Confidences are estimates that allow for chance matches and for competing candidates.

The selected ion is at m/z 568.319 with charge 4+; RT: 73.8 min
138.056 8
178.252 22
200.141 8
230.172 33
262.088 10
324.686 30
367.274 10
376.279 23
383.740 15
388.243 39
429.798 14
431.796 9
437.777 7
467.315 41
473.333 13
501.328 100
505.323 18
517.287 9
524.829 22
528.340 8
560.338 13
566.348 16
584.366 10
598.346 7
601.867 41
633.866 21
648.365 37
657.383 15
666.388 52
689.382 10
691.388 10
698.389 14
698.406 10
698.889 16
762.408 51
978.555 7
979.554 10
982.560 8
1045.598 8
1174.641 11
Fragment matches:
y1+ +K[+229.1629]	376.279
y2+ +E	505.323
y4+ +DA	691.388
b4++	429.798
b6++ +M[+15.9949]N	560.338
tag ion	230.172
Assignment: [+229.1629]-K[+229.1629]SAIM[+15.9949]NIEAM[+15.9949]DAEK[+229.1629]
Estimated confidence: 0.90
PTMs: a TMT 6/10/11-plex tag on the N-terminus, a TMT 6/10/11-plex tag on K1, oxidation on M5, oxidation on M10 and a TMT 6/10/11-plex tag on K14; Share of listed intensity explained: 14%; Backbone bonds with an ion: 5 of 13

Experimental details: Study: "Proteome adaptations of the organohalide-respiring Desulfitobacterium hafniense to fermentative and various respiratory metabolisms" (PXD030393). Material from Desulfitobacterium hafniense DCB-2 was analysed. Protein digestion was performed with trypsin. How were the spectra acquired? On Orbitrap Fusion Lumos, using HCD.